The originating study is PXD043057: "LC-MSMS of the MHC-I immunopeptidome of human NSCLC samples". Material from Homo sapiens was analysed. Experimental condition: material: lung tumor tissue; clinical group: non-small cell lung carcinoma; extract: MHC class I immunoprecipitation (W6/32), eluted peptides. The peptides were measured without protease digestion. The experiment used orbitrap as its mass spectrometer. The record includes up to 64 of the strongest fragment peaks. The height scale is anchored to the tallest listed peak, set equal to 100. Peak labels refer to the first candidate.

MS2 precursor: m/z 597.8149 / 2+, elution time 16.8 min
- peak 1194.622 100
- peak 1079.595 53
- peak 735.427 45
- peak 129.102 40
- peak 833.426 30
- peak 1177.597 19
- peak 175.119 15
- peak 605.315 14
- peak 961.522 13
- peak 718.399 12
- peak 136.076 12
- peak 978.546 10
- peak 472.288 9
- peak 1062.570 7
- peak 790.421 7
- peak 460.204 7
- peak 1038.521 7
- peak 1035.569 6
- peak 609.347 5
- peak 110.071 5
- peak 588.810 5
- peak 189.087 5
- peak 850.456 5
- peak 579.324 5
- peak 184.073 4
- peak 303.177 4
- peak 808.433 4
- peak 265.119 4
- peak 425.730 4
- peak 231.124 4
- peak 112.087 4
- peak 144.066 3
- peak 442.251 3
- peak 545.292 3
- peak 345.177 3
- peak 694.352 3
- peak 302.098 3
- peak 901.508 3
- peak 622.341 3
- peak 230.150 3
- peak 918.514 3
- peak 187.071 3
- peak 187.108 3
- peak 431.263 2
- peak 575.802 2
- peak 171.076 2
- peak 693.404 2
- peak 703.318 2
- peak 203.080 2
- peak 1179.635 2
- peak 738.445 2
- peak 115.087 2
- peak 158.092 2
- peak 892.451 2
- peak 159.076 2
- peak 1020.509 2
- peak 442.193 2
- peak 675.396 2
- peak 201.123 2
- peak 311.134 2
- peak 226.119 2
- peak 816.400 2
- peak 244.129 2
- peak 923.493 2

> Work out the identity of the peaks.
mz,ion
112.087,imm(R-NH3)
136.076,imm(Y)
158.092,y1-NH3
175.119,y1
189.087,a2
230.150,internal TK
244.129,internal KD
303.177,y2
345.177,b3
425.730,y6++
442.193,b4-H2O
442.251,y3-NH3
460.204,b4
588.810,prec-H2O++
605.315,y4-NH3
622.341,y4
718.399,y5-NH3
735.427,y5
833.426,y6-NH3
850.456,y6
892.451,b7
961.522,y7-NH3
978.546,y7
1020.509,b8
1062.570,y8-NH3
1079.595,y8
1194.622,prec

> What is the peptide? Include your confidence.
DTKDIYRQR (99%)

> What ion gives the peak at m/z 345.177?
The ion b3 gives the peak at m/z 345.177; it corresponds to the first 3 residues (DTK), charge 1+.

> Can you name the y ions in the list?
y1, y2, y4, y5, y6, y7 and y8.

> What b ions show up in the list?
b3, b4, b7 and b8.

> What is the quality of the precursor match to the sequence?
By calculation the m/z is 597.8149, which means an error of 0.0 ppm.